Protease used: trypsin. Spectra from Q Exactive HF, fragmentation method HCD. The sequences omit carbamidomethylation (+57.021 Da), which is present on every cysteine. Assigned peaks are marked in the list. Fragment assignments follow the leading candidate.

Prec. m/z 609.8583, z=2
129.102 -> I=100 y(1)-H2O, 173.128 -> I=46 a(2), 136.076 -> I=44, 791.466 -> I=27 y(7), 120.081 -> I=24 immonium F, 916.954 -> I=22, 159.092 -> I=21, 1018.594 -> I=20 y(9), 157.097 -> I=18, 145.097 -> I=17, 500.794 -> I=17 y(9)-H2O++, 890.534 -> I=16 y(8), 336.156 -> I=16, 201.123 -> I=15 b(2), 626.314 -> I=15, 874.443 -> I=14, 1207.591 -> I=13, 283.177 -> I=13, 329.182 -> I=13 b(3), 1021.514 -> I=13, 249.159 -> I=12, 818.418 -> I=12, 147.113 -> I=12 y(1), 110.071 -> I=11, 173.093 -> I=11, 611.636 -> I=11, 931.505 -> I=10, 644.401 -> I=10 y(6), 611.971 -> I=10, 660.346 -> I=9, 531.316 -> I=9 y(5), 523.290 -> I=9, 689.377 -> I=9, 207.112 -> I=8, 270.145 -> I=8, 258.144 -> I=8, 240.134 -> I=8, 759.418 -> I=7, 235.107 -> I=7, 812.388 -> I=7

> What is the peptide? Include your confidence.
TVQVFLDAVVK, 0.99
Probably co-isolated: GVTAYLPGKDEVWFDVHTFQK, charge 4, m/z 610.06; its peaks: b(2) 157.097, b(3) 258.144, y(4) 523.290, y(5) 660.346, y(6) 759.418, y(7) 874.443, y(8) 1021.514, y(9) 1207.591